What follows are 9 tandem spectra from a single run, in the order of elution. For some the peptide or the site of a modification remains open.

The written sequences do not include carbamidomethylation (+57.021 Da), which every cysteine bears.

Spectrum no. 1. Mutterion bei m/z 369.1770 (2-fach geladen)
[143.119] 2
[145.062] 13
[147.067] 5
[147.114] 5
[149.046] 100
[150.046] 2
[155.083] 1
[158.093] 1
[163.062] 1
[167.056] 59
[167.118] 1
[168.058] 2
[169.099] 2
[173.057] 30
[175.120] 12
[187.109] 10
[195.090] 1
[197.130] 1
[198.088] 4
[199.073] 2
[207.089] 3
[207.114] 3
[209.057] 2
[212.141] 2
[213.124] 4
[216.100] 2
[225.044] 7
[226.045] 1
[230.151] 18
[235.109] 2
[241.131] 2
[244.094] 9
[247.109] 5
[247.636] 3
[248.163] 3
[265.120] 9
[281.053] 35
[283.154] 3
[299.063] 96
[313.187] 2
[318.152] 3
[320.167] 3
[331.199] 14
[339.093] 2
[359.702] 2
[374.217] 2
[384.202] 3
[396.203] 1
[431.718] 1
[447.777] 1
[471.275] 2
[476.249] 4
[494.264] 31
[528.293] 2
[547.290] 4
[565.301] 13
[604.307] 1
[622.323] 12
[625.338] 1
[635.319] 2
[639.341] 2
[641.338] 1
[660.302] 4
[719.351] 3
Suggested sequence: not identified

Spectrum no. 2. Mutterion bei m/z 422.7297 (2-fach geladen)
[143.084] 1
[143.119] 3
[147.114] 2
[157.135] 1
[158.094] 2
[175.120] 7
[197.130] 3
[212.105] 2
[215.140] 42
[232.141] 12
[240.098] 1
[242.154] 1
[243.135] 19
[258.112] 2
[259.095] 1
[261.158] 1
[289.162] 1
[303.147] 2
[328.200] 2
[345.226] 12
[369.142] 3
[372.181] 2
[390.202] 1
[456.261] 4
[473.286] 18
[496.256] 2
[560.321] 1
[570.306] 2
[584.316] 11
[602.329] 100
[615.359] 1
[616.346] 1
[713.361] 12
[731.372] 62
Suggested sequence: LEEQLGR [99%]
Modifications: none | Elemental formula: C35H61N11O13 | Explained intensity: 91% | Backbone bonds with an ion: 6 of 6 | Residues the ladder does not order: none
Assignments:
[143.084] 1 = none
[143.119] 3 = none
[147.114] 2 = none
[157.135] 1 = none
[158.094] 2 = y1-NH3
[175.120] 7 = y1
[197.130] 3 = none
[212.105] 2 = none
[215.140] 42 = a2
[232.141] 12 = y2
[240.098] 1 = EQ-H2O internal
[242.154] 1 = none
[243.135] 19 = b2
[258.112] 2 = EQ internal
[259.095] 1 = EE internal
[261.158] 1 = none
[289.162] 1 = none
[303.147] 2 = none
[328.200] 2 = y3-NH3
[345.226] 12 = y3
[369.142] 3 = none
[372.181] 2 = b3
[390.202] 1 = none
[456.261] 4 = y4-NH3
[473.286] 18 = y4
[496.256] 2 = none
[560.321] 1 = none
[570.306] 2 = none
[584.316] 11 = y5-H2O
[602.329] 100 = y5
[615.359] 1 = none
[616.346] 1 = none
[713.361] 12 = y6-H2O
[731.372] 62 = y6

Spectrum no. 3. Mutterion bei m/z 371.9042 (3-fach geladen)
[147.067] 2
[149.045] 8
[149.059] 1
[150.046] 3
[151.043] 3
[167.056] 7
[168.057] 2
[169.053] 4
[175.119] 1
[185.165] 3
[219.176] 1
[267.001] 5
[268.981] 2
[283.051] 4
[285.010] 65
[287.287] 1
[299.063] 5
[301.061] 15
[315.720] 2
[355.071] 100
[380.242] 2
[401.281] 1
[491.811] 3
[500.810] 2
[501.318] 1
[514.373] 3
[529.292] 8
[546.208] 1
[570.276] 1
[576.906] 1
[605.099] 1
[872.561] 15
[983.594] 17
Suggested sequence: no confident match

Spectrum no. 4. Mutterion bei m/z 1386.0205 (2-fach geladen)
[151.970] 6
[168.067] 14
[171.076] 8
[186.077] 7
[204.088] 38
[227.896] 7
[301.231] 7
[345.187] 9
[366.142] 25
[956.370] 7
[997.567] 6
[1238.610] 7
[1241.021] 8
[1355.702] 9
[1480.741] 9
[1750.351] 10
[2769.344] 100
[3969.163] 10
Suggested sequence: unidentified

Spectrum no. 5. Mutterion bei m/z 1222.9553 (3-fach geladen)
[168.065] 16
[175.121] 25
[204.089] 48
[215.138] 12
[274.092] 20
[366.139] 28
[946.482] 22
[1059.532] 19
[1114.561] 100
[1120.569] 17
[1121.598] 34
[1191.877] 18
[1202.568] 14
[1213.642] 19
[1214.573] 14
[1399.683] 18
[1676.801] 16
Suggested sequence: unassigned

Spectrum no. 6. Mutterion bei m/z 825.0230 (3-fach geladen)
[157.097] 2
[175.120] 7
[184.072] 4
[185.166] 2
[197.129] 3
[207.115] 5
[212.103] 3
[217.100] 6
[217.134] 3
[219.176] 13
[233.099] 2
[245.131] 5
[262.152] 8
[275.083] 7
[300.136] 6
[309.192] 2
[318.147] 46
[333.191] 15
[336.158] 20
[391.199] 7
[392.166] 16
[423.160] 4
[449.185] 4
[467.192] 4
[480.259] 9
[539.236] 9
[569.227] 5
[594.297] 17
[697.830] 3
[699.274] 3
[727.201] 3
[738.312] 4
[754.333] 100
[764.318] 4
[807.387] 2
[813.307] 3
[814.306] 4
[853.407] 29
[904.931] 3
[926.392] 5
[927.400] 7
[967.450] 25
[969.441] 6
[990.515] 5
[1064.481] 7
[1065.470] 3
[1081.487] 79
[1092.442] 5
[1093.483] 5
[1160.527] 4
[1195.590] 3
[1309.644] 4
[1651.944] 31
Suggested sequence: FSTMPFM(ox)FCNINNVCNFASR [99%]
Modifications: oxidation on M7 | Elemental formula: C107H157N29O31S4 | Explained intensity: 73% | Backbone bonds with an ion: 11 of 19 | Residues the ladder does not order: F1-T3, P5-I11
Assignments:
[157.097] 2 = none
[175.120] 7 = y1
[184.072] 4 = none
[185.166] 2 = none
[197.129] 3 = none
[207.115] 5 = a2
[212.103] 3 = none
[217.100] 6 = b2-H2O
[217.134] 3 = PF-CO internal
[219.176] 13 = none
[233.099] 2 = none
[245.131] 5 = PF internal
[262.152] 8 = y2
[275.083] 7 = CN internal
[300.136] 6 = none
[309.192] 2 = none
[318.147] 46 = b3-H2O
[333.191] 15 = y3
[336.158] 20 = b3
[391.199] 7 = none
[392.166] 16 = PFM(ox) internal
[423.160] 4 = none
[449.185] 4 = b4-H2O
[467.192] 4 = b4
[480.259] 9 = y4
[539.236] 9 = PFM(ox)F internal
[569.227] 5 = none
[594.297] 17 = y5
[697.830] 3 = none
[699.274] 3 = none
[727.201] 3 = none
[738.312] 4 = none
[754.333] 100 = y6
[764.318] 4 = none
[807.387] 2 = none
[813.307] 3 = PFM(ox)FCN internal
[814.306] 4 = none
[853.407] 29 = y7
[904.931] 3 = none
[926.392] 5 = none
[927.400] 7 = none
[967.450] 25 = y8
[969.441] 6 = none
[990.515] 5 = none
[1064.481] 7 = y9-NH3
[1065.470] 3 = none
[1081.487] 79 = y9
[1092.442] 5 = none
[1093.483] 5 = none
[1160.527] 4 = none
[1195.590] 3 = none
[1309.644] 4 = none
[1651.944] 31 = none

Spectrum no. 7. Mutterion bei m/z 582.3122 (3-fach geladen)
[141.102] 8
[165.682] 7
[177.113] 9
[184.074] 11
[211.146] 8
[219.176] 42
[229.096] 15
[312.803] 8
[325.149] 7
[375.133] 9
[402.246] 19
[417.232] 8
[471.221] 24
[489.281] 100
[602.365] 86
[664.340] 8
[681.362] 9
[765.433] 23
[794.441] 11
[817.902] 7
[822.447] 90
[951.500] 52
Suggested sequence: NNLEPILEGYISNLR [99%]
Modifications: none | Elemental formula: C77H125N21O25 | Explained intensity: 81% | Backbone bonds with an ion: 9 of 14 | Residues the ladder does not order: L3-E4, P5-I6, N13-R15
Assignments:
[141.102] 8 = none
[165.682] 7 = none
[177.113] 9 = none
[184.074] 11 = none
[211.146] 8 = PI internal
[219.176] 42 = none
[229.096] 15 = b2
[312.803] 8 = none
[325.149] 7 = b3-NH3
[375.133] 9 = none
[402.246] 19 = y3
[417.232] 8 = none
[471.221] 24 = b4
[489.281] 100 = y4
[602.365] 86 = y5
[664.340] 8 = b6-NH3
[681.362] 9 = b6
[765.433] 23 = y6
[794.441] 11 = b7
[817.902] 7 = none
[822.447] 90 = y7
[951.500] 52 = y8

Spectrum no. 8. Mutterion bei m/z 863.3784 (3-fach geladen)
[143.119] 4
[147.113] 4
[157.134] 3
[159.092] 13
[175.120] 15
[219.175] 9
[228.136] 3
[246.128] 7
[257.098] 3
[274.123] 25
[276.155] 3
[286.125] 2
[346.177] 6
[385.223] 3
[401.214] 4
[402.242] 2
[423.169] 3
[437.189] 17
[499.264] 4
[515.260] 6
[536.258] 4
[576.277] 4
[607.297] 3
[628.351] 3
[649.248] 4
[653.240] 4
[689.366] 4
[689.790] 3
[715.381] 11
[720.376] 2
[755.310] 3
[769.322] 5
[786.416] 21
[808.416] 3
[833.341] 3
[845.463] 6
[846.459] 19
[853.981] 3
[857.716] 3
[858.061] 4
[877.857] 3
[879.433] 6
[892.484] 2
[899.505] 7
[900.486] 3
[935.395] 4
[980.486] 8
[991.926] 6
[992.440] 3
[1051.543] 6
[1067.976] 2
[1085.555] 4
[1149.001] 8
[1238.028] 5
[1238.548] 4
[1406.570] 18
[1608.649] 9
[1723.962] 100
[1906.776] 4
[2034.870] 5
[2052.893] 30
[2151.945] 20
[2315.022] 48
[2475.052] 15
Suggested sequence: not identified

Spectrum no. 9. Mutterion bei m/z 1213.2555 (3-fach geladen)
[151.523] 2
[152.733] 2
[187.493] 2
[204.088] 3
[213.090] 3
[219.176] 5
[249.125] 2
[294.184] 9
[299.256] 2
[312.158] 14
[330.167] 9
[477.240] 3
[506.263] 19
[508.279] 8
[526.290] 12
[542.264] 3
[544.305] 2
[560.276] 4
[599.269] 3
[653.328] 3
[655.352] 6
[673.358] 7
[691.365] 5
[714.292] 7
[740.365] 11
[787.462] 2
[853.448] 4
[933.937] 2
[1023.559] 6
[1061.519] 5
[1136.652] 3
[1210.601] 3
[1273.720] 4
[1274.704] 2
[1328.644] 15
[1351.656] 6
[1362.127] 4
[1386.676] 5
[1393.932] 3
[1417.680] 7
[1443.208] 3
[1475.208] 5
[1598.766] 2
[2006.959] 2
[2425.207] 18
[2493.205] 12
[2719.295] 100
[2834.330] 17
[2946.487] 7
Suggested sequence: ETVLTFIDPEGSEVDM(ox)VEEIDHIGIISFPDFK [90%]
Modifications: oxidation on M16 | Elemental formula: C164H249N35O56S | Explained intensity: 68% | Backbone bonds with an ion: 14 of 31 | Residues the ladder does not order: E1-V3, L4-T5, P9-E10, G11-D21, G24-I25, P29-D30, F31-K32
Assignments:
[151.523] 2 = none
[152.733] 2 = none
[187.493] 2 = none
[204.088] 3 = none
[213.090] 3 = b2-H2O
[219.176] 5 = none
[249.125] 2 = TF internal
[294.184] 9 = y2
[299.256] 2 = none
[312.158] 14 = b3-H2O
[330.167] 9 = b3
[477.240] 3 = TFID internal
[506.263] 19 = y4
[508.279] 8 = none
[526.290] 12 = b5-H2O
[542.264] 3 = none
[544.305] 2 = b5
[560.276] 4 = none
[599.269] 3 = PEGSEV internal
[653.328] 3 = y5
[655.352] 6 = none
[673.358] 7 = b6-H2O
[691.365] 5 = b6
[714.292] 7 = none
[740.365] 11 = y6
[787.462] 2 = none
[853.448] 4 = y7
[933.937] 2 = none
[1023.559] 6 = y9
[1061.519] 5 = none
[1136.652] 3 = y10
[1210.601] 3 = none
[1273.720] 4 = y11
[1274.704] 2 = none
[1328.644] 15 = none
[1351.656] 6 = y24-NH3²⁺
[1362.127] 4 = none
[1386.676] 5 = none
[1393.932] 3 = none
[1417.680] 7 = y25²⁺
[1443.208] 3 = none
[1475.208] 5 = none
[1598.766] 2 = none
[2006.959] 2 = none
[2425.207] 18 = none
[2493.205] 12 = y22
[2719.295] 100 = y24
[2834.330] 17 = y25
[2946.487] 7 = none

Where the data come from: The sample under study is from Homo sapiens. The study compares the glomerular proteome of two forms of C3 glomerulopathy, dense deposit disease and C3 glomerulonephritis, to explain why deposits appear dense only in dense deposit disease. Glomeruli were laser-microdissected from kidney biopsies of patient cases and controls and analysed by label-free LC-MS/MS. Sample conditions: material: laser-microdissected glomeruli (FFPE kidney biopsy); clinical group: dense deposit disease. The digesting enzyme was trypsin.